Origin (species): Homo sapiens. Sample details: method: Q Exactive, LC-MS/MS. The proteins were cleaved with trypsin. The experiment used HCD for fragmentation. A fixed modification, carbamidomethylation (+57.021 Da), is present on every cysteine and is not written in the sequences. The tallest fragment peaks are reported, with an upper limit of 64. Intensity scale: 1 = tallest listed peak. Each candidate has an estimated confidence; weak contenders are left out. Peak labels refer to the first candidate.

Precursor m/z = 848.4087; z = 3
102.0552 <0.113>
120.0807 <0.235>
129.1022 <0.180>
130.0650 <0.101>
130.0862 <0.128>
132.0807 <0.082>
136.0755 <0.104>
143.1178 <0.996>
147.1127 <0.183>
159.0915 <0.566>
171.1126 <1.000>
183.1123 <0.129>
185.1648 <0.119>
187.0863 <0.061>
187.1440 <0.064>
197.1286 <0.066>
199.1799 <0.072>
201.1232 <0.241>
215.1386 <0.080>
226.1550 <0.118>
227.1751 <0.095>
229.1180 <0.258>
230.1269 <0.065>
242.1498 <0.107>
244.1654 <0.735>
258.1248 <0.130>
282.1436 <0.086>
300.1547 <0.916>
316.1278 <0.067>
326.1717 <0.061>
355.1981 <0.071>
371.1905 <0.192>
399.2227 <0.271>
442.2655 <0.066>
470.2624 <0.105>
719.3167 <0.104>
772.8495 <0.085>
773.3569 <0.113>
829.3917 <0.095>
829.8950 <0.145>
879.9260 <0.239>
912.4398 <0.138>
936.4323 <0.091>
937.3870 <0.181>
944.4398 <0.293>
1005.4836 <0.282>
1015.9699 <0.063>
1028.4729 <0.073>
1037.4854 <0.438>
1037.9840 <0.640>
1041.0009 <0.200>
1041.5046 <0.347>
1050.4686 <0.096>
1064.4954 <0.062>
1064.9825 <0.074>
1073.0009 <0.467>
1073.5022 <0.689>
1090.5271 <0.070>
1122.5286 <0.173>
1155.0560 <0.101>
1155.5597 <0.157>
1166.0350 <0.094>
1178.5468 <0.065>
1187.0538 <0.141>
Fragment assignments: 147.1127 y1, 244.1654 y2, 772.8495 y12^2, 829.3917 y13^2, 879.9260 y14^2, 944.4398 y15^2, 1037.4854 y16^2, 1073.0009 y17^2, 1122.5286 y18^2, 1187.0538 y19^2, 171.1126 b2, 300.1547 b3, 399.2227 b4, 470.2624 b5, 129.1022 y1-H2O, 130.0862 y1-NH3, 226.1550 y2-H2O, 355.1981 y3-H2O, 229.1180 y4-NH3^2, 912.4398 y15-CH4SO^2, 1005.4836 y16-CH4SO^2, 1028.4729 y16-H2O^2, 1041.0009 y17-CH4SO^2, 1064.4954 y17-NH3^2, 1155.0560 y19-CH4SO^2, 1178.5468 y19-NH3^2, 282.1436 b3-H2O, 143.1178 a2, 442.2655 a5, 187.1440 internal-TL-CO, 197.1286 internal-TL-H2O, 215.1386 internal-TL, 230.1269 internal-AW-CO, 242.1498 internal-LQ, 258.1248 internal-AW, 316.1278 internal-WE, 371.1905 internal-LQE, 102.0552 Imm-E, 120.0807 Imm-F, 159.0915 Imm-W, 773.3569 y12^2 M+1, 829.8950 y13^2 M+1, 1037.9840 y16^2 M+1, 1041.5046 y17-CH4SO^2 M+1, 1073.5022 y17^2 M+1, 1155.5597 y19-CH4SO^2 M+1
Top candidate: AVEVAWETLQEEFSRFM[Oxidation]TEPK (prob. 0.99)
Chemical formula: C114H171N27O37S | Calculated monoisotopic mass: 2542.2050 Da | Intensity explained: 86% | Cleavages seen: 10 of 20 | Taxon: Homo sapiens | Residues whose order the peaks leave open: A1-V2, Q10-E19